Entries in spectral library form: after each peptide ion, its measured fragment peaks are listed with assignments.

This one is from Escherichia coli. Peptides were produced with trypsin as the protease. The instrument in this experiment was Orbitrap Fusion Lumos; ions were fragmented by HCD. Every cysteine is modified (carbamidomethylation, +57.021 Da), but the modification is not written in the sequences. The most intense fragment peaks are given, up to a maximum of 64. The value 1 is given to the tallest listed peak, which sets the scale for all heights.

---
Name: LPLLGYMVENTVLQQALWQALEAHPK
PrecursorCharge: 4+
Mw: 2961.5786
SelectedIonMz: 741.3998
mz: [178.29,178.29,239.10,242.15,244.17,299.06,355.07,387.71,423.23,429.09,472.77,503.11,508.28,543.80,544.30,606.66,606.99,607.32,616.33,616.83,632.85,649.68,656.86,657.40,673.36,675.35,694.39,696.38,736.90,737.15,737.40,751.40,751.90,760.41,765.43,774.42,788.44,816.95,845.45,866.48,887.51,893.49,909.48,909.99,917.01,937.99,938.50,944.52,973.51,974.02,1009.03,1009.53,1016.55,1039.05,1058.57,1059.07,1079.57,1094.08,1094.59,1130.60,1192.65,1213.63,1231.64,1263.69]
intensity: [0.64,0.25,0.08,0.08,0.10,0.32,0.07,0.15,0.23,0.11,0.31,0.09,0.46,0.16,0.18,0.07,0.15,0.18,0.18,0.18,0.09,0.08,0.17,0.11,0.07,0.09,0.08,0.09,0.38,0.61,0.43,0.09,0.09,0.17,0.11,0.18,0.25,0.89,0.20,0.24,0.19,0.16,0.29,0.50,0.11,0.66,1.00,0.10,0.49,0.64,0.34,0.67,0.16,0.08,0.13,0.22,0.19,0.08,0.13,0.09,0.10,0.08,0.09,0.08]
annotation: [null,null,null,null,"y2",null,null,null,null,null,null,null,null,null,null,null,null,null,null,null,null,null,null,"b6",null,null,"y6","y12^2+","precursor-H2O^4+","precursor-NH3^4+","precursor-NH3^4+ M+1","y13-H2O^2+","y13-NH3^2+","y13^2+","y7",null,"b7","y14^2+",null,"y15^2+","b8","y8",null,null,"y16^2+",null,null,null,null,null,null,null,"b9",null,null,null,"y9",null,null,"b10","y10","b11-H2O","b11","y11"]
Estimated confidence: highly likely

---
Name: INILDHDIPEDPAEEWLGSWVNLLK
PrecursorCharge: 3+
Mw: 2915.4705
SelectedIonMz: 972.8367
mz: [159.09,178.29,228.13,242.15,260.20,280.17,298.14,342.13,393.23,398.20,427.18,487.33,492.29,579.33,584.28,586.39,639.26,666.88,678.46,708.37,722.36,768.31,772.47,786.88,809.42,821.42,821.94,851.41,859.51,898.45,916.53,922.50,930.45,934.50,944.44,967.16,989.50,992.00,1000.99,1029.50,1029.61,1035.59,1058.49,1073.52,1122.62,1160.60,1171.58,1215.59,1215.69,1273.11,1275.63,1286.61,1329.15,1329.65,1332.76,1344.74,1385.70,1399.69,1443.71,1518.82,1567.74,1572.76,1585.76,1701.80]
intensity: [0.15,0.22,0.05,0.05,0.10,0.06,0.06,0.08,0.08,0.05,0.08,0.14,0.05,0.09,0.05,0.09,0.07,0.30,0.05,0.09,0.06,0.16,0.08,0.08,0.28,0.11,0.08,0.22,0.15,0.05,1.00,0.24,0.06,0.56,0.19,0.06,0.05,0.16,0.26,0.07,0.35,0.11,0.05,0.05,0.18,0.10,0.06,0.06,0.17,0.04,0.31,0.11,0.06,0.10,0.46,0.08,0.05,0.05,0.05,0.08,0.05,0.05,0.26,0.16]
annotation: ["immonium W",null,"b2",null,"y2",null,"int(PAE)","int(PED)",null,null,"int(PAEE)","y4",null,null,null,"y5","int(PEDPAE)",null,null,null,"b13^2+",null,"y6","b14^2+",null,"b7",null,"b15^2+","y7",null,"y8",null,null,"b8","b16^2+","precursor-NH3^3+",null,"y17^2+","b17^2+","b18^2+","y9",null,null,null,null,"b10",null,"b21^2+","y10",null,"b11",null,"b23^2+","b23^2+ M+1",null,"y11","b24^2+",null,"b13",null,null,"b14",null,"b15"]
Estimated confidence: almost certain

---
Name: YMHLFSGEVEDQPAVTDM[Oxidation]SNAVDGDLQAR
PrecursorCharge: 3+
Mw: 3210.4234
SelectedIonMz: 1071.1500
mz: [169.10,175.12,178.29,178.29,242.19,246.16,268.17,374.21,432.17,487.30,545.26,654.78,659.35,692.32,718.81,746.33,754.84,774.37,802.86,804.37,852.39,873.44,879.41,879.90,888.41,902.91,944.48,965.42,968.23,1033.95,1046.52,1046.77,1047.02,1049.22,1049.82,1054.51,1058.52,1063.00,1064.49,1065.15,1074.48,1077.96,1145.55,1160.99,1170.00,1193.53,1210.53,1219.54,1260.56,1277.05,1292.59,1308.56,1343.62,1407.61,1427.65,1436.62,1442.76,1444.67,1483.65,1508.66,1604.70,1607.74,1703.77,1775.82]
intensity: [0.08,0.12,0.94,0.66,0.08,0.20,0.11,0.14,0.10,0.16,0.09,0.08,0.41,0.12,0.20,0.07,0.07,0.84,0.23,0.09,0.25,0.49,0.09,0.12,1.00,0.07,0.26,0.22,0.07,0.08,0.24,0.17,0.41,0.07,0.15,0.09,0.27,0.14,0.42,0.33,0.14,0.08,0.24,0.08,0.26,0.20,0.09,0.20,0.07,0.10,0.21,0.36,0.11,0.32,0.07,0.89,0.09,0.21,0.07,0.88,0.18,0.14,0.19,0.23]
annotation: ["int(PA)","y1",null,null,null,"y2","int(PAV)","y3","b3","y4","b4","b11^2+","y6","b5","b12^2+","y14-NH3^2+","y14^2+","y7","b14^2+","y15^2+","b15^2+","y8","y17-H2O^2+","y17-NH3^2+","y17^2+","b16^2+","y9","b8",null,"b18^2+",null,null,null,null,"precursor-CH4SO^3+",null,"y10",null,"b9","precursor-H2O^3+","y20^2+",null,"y11","b21-H2O^2+","b21^2+","b10","b22-H2O^2+","b22^2+","y24^2+","b23^2+","y12","b11","y13-CH4SO","y13",null,"b12",null,"y14-CH4SO","b27^2+","y14","b14","y15","b15","y17"]
Estimated confidence: almost certain